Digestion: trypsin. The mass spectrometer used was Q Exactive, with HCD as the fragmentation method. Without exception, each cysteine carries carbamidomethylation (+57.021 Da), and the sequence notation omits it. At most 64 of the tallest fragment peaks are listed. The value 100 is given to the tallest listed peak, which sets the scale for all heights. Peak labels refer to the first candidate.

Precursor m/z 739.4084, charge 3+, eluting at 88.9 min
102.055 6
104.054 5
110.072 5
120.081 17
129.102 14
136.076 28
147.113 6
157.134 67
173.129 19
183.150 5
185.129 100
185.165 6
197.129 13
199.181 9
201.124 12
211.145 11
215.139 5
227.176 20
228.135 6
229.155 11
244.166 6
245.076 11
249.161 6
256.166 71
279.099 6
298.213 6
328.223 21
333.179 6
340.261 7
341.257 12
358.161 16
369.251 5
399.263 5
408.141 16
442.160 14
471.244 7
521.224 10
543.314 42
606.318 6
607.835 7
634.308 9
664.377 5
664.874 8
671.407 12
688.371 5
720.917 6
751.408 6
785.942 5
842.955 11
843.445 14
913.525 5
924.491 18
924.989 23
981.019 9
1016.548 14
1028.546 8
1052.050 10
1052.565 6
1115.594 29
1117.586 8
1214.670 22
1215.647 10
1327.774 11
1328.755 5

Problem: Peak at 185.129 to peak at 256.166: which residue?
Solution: The spacing of 71.037 matches alanine (A), whose residue mass is 71.037.

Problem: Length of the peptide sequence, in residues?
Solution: 20 residues long.

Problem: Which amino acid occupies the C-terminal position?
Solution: That is lysine (K).

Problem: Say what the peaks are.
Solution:
| m/z | ion |
|---|---|
| 147.11 | y1 +K |
| 333.18 | y3 +GE |
| 543.31 | y5 +PL |
| 671.41 | y6 +K |
| 913.53 | y8 +EL |
| 1115.59 | y10 +SD |
| 1214.67 | y11 +V |
| 607.84 | y11^2 |
| 664.38 | y12^2 +L |
| 720.92 | y13^2 +L |
| 842.96 | y15^2 +DE |
| 924.49 | y16^2 +Y |
| 981.02 | y17^2 +L |
| 1016.55 | y18^2 +A |
| 1052.05 | y19^2 +A |
| 185.13 | b2 +IA |
| 256.17 | b3 +A |
| 369.25 | b4 +L |
| 129.10 | y1-H2O |
| 157.13 | a2 |
| 341.26 | a4 |
| 183.15 | PL-CO internal |
| 199.18 | LL-CO internal |
| 211.15 | PL internal |
| 227.18 | LL internal |
| 245.08 | DE internal |
| 279.10 | YD internal |
| 358.16 | DEL internal |
| 408.14 | YDE internal |
| 471.24 | DELL internal |
| 521.22 | LYDE internal |
| 102.06 | immonium E |
| 136.08 | immonium Y |
| 664.87 | y12^2+i |
| 924.99 | y16^2+i |

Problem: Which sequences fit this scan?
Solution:
* IAALYDELLVSDELKPLGEK (secure, 99%)

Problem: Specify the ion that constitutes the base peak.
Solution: m/z 185.129 represents b2, namely the first 2 residues (IA), charge 1+.